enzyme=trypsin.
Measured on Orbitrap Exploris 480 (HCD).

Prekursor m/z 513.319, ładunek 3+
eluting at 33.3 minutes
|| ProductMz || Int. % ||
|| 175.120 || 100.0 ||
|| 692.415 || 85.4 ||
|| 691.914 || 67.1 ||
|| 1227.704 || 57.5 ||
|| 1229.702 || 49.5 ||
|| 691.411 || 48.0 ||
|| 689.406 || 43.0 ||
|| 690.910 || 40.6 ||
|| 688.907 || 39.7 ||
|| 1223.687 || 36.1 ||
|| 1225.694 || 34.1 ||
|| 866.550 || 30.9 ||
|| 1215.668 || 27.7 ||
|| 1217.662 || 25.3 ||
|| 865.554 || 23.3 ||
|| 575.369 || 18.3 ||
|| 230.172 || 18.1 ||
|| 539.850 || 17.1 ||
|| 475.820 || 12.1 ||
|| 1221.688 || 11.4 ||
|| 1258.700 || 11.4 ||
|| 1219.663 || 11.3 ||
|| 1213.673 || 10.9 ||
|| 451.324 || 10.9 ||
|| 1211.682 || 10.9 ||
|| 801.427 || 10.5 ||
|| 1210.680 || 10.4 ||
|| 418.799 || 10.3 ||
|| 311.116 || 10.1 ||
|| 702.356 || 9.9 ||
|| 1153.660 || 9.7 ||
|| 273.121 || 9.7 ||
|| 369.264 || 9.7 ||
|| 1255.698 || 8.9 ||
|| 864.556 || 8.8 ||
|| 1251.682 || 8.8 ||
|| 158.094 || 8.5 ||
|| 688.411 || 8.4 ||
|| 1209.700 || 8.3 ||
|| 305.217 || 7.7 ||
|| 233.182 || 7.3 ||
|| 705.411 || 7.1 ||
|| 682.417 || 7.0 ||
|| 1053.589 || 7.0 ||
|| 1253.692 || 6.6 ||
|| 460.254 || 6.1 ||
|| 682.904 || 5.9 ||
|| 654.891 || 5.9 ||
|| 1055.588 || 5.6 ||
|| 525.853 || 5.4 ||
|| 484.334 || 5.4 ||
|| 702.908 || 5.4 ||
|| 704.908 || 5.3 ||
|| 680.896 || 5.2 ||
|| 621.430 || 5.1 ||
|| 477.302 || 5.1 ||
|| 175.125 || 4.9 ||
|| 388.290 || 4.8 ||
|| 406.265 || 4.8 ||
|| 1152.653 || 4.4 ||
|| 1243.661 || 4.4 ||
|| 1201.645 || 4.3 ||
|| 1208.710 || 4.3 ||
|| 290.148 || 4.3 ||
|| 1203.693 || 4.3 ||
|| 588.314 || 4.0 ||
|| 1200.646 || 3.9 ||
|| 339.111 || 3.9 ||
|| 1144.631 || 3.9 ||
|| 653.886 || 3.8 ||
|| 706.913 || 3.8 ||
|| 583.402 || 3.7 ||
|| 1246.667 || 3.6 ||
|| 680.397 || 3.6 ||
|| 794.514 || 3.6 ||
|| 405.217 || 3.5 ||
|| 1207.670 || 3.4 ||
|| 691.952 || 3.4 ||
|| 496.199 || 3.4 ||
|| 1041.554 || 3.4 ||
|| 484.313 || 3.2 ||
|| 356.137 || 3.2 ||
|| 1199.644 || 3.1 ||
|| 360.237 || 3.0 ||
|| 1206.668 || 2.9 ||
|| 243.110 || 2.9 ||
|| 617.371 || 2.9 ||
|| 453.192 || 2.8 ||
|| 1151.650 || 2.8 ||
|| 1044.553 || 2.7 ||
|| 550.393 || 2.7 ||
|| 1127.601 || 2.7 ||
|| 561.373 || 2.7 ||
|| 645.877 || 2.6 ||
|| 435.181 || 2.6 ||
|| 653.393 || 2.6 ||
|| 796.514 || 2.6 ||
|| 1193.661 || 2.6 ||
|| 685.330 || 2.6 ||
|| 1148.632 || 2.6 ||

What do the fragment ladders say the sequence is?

Since the precursor at m/z 513.319 has charge 3+, its neutral mass is 1536.935 Da.

y series (read from the C-terminus; start 19.018, water plus a proton):
y1 175.120: +156.102 = R
y2 290.148: +115.028 = D
y4 460.254: +170.106 = a gap consistent with A + V, or G + L/I
y5 588.314: +128.060 = Q
y6 702.356: +114.042 = N
y7 801.427: +99.071 = V
The gap from the last y ion to the whole peptide (MH+) is 736.52, which corresponds to K(+304.21) with the terminal +304.21

Result: [TMTpro]-K[TMTpro]VNQ[170.106]DR, incomplete where a mass is shown.

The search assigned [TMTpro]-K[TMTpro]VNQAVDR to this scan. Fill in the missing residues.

AV accounts for the 170.106 gap (calc. 170.106).
Peptide mass: 1536.923 Da (calculated).

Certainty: 0.99
Labelled peaks: y1 = 175.120, b5++ = 575.369, b4++ = 539.850, b3++ = 475.820, y7 = 801.427, b2++ = 418.799, y6 = 702.356, y2-NH3 = 273.121, b1++ = 369.264, y1-NH3 = 158.094, whole tag = 305.217, b7++ = 682.417, y4 = 460.254, y2 = 290.148, y5 = 588.314, y6-NH3 = 685.330